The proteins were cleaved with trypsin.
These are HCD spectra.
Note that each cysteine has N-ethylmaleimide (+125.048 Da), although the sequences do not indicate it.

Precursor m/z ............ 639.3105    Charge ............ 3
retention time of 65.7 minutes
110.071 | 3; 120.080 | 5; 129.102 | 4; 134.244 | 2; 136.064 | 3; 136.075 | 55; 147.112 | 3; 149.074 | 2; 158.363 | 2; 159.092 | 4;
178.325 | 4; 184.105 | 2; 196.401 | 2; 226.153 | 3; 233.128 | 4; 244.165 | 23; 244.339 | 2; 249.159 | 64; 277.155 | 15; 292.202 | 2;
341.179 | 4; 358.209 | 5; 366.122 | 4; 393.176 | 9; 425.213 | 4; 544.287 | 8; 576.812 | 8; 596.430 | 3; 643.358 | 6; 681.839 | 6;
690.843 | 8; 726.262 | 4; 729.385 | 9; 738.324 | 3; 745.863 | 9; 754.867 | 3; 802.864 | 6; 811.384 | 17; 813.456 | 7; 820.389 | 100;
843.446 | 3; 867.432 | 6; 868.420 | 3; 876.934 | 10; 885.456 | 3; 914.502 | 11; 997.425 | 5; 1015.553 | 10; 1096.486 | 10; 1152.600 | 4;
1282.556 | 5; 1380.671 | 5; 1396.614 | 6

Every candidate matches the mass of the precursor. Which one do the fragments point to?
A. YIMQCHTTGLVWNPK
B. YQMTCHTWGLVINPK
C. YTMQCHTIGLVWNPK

A = YIMQCHTTGLVWNPK. b and y ions matched in the spectrum: 16 for A, 4 for B and 7 for C.

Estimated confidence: almost certain, 99%
Labelled peaks: 820.389 is y13++, 249.159 is a2, 136.075 is immonium Y, 244.165 is y2, 811.384 is y13-H2O++, 277.155 is b2, 914.502 is y8, 876.934 is y14++, 1015.553 is y9, 745.863 is y12-H2O++, 576.812 is y10++, 544.287 is y4, 690.843 is y11++, 813.456 is y7, 643.358 is y5, 681.839 is y11-H2O++, 358.209 is y3, 1380.671 is y11, 159.092 is immonium W, 1152.600 is y10, 366.122 is internal CH, 129.102 is y1-H2O, 341.179 is y3-NH3, 226.153 is y2-H2O, 147.112 is y1, 754.867 is y12++, 110.071 is immonium H, 868.420 is y14-NH3++